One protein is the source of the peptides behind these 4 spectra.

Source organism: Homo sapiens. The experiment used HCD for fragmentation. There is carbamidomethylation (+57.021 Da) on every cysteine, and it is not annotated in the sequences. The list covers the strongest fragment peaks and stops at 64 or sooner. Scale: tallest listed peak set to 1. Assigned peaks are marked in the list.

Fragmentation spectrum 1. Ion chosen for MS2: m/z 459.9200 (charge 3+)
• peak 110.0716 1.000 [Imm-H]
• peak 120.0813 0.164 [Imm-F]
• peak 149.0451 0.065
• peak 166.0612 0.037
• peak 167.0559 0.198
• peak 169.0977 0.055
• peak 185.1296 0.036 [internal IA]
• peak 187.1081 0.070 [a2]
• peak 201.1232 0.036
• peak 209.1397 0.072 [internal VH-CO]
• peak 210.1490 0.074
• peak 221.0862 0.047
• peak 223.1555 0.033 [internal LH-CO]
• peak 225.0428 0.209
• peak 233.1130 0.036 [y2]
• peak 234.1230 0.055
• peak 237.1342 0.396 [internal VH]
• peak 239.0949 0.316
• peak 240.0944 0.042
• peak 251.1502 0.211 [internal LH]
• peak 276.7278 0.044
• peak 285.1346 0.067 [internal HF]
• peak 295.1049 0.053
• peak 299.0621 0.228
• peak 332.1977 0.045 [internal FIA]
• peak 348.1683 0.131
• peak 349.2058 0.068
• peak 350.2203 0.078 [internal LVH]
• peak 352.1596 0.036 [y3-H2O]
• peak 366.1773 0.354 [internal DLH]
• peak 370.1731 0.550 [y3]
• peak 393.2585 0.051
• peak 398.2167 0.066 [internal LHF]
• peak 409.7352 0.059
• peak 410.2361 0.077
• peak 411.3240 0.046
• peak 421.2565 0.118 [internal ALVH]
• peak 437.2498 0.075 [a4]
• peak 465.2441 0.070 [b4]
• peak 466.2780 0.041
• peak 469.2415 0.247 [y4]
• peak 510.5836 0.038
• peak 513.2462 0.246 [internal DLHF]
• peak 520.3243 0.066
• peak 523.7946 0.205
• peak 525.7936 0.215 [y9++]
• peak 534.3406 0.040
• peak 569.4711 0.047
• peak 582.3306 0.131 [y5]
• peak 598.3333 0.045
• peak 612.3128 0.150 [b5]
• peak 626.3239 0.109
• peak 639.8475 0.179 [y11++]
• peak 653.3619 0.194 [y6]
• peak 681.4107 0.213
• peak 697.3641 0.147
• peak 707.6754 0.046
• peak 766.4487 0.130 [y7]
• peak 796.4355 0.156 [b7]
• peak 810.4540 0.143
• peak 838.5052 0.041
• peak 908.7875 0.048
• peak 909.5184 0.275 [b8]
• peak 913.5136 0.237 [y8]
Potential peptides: {"VDLHFIALVHVD": "firm, 99%"}

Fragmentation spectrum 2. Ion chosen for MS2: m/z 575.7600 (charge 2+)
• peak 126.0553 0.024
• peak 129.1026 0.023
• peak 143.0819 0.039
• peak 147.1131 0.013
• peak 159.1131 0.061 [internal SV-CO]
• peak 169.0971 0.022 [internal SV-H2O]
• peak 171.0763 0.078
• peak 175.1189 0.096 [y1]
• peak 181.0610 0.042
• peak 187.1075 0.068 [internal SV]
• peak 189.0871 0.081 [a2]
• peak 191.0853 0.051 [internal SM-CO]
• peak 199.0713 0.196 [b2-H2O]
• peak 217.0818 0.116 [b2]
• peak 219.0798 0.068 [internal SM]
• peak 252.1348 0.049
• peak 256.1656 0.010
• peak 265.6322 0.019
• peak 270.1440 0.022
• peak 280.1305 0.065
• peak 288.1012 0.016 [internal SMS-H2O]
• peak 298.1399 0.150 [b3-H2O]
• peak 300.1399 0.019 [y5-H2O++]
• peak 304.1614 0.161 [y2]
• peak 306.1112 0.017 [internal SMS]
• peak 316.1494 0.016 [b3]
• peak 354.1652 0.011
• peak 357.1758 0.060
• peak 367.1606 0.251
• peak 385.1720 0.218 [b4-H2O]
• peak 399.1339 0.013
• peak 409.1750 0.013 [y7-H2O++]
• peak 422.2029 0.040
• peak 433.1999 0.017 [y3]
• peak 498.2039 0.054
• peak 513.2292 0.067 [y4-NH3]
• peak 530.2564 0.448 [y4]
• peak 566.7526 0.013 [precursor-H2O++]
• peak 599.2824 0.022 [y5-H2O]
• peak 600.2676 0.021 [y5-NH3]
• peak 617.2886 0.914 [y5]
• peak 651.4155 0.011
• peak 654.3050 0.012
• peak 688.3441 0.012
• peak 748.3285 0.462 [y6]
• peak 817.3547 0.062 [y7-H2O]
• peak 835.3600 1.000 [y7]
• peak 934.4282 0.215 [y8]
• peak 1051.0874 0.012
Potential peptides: {"ESVSMSPEER": "good, 90%"}

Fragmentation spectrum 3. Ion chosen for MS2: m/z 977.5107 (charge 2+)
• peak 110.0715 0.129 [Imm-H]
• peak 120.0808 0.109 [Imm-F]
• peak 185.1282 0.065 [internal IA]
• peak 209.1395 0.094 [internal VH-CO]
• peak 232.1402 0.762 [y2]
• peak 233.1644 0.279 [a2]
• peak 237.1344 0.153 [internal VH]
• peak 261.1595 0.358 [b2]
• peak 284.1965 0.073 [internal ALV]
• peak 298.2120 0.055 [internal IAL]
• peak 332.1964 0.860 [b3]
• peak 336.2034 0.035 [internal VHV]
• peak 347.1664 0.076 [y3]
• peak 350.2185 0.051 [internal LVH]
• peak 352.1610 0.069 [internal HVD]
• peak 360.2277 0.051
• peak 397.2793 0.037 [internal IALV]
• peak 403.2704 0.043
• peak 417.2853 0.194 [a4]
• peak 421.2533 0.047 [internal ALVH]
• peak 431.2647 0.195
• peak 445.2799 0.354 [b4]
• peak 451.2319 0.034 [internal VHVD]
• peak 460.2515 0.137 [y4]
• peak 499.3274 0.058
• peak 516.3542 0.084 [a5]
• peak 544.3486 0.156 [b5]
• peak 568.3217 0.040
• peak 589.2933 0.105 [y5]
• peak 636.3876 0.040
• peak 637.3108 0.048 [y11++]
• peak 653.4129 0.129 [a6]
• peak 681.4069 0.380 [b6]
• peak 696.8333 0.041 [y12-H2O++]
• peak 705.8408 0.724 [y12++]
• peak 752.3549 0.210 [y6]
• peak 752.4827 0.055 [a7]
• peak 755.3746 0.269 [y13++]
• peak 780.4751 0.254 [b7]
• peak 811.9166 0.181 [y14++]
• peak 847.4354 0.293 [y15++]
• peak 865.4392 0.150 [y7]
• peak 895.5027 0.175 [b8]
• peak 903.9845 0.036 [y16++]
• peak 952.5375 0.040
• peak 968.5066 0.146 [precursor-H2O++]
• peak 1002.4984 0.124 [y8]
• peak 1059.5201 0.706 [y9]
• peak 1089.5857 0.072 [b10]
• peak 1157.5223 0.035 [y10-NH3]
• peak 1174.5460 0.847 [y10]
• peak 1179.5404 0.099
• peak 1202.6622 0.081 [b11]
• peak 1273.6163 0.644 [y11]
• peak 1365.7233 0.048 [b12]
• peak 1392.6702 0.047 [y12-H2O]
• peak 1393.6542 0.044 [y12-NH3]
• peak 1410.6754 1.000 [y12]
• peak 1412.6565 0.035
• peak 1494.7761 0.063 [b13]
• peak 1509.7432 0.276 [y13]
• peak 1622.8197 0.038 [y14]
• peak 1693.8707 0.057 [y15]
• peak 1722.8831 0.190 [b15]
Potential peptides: {"FIALVHVDGHLYELDGR": "firm, 99%"}

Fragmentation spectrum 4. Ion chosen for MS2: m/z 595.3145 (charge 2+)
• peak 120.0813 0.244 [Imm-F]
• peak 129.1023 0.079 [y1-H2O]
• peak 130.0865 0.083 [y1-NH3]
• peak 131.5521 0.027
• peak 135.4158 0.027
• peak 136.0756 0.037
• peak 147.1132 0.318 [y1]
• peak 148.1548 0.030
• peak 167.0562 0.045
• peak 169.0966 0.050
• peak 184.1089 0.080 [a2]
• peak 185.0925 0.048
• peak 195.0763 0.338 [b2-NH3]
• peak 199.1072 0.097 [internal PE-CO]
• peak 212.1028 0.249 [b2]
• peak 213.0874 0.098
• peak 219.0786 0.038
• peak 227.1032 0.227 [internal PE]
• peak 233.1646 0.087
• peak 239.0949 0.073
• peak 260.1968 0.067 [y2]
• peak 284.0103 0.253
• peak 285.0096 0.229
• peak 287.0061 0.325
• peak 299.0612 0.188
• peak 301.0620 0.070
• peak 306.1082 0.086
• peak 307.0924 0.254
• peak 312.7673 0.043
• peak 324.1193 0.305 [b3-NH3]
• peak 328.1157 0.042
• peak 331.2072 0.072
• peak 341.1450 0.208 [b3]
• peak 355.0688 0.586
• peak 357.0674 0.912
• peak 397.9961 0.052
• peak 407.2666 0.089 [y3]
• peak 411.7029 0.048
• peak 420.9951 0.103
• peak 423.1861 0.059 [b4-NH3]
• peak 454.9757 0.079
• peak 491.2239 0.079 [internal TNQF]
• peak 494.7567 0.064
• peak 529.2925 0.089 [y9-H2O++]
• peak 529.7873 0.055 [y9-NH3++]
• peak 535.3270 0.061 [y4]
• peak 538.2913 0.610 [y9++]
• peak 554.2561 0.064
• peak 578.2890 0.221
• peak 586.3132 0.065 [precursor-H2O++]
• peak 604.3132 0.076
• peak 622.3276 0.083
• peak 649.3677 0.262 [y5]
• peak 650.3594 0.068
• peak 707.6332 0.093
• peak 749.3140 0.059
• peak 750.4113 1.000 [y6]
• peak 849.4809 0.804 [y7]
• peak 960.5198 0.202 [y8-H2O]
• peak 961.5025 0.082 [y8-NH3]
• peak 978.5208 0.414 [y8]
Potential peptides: {"NPEVTNQFLK": "firm, 99%"}

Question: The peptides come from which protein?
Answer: Ubiquitin carboxyl-terminal hydrolase isozyme L3 (UCHL3, P15374).

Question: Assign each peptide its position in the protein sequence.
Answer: NPEVTNQFLK (12-21), ESVSMSPEER (125-134), VDLHFIALVHVD (166-177), FIALVHVDGHLYELDGR (170-186).

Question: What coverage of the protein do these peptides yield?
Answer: 18% of the protein: 41 of 230 residues.